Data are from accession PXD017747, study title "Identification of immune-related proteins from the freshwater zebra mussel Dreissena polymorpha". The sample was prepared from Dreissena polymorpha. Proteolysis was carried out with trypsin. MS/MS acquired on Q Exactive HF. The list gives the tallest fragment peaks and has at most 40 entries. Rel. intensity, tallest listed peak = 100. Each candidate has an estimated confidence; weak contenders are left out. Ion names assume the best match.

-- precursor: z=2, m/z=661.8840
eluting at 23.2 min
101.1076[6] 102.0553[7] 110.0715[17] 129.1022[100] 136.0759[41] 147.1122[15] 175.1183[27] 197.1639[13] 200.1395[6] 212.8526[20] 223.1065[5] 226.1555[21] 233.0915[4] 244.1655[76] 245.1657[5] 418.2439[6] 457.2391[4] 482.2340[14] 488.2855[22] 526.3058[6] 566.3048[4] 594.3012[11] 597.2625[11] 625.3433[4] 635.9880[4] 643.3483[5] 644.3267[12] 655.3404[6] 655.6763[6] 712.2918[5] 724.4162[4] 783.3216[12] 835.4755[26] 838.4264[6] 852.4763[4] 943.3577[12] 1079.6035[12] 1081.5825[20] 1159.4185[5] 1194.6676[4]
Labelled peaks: y1 +K at 147.1122; y2 +P at 244.1655; y4 +PF at 488.2855; y5 +H at 625.3433; y6 +V at 724.4162; y7 +Q at 852.4763; y9 +TQ at 1081.5825; y10 +I at 1194.6676; b7 at 835.4755; b7++ at 418.2439; b9 +PF at 1079.6035; y1-H2O at 129.1022; y2-H2O at 226.1555; a1 at 101.1076; int. TQQV at 457.2391; immonium H at 110.0715
First choice: KITQQVHPFPK, probability 99%
Modified residues: none
Error: +2.1 ppm
Backbone bonds with an ion: 8 of 10
Protein match: Transglutaminase-like domain-containing protein (DPMN_165243, A0A9D4EVQ6)
Protein positions: 1196-1206
Organism: Dreissena polymorpha
Precursor neutral mass: 1321.753 Da
Order not shown by the fragments: T3-Q4, P8-F9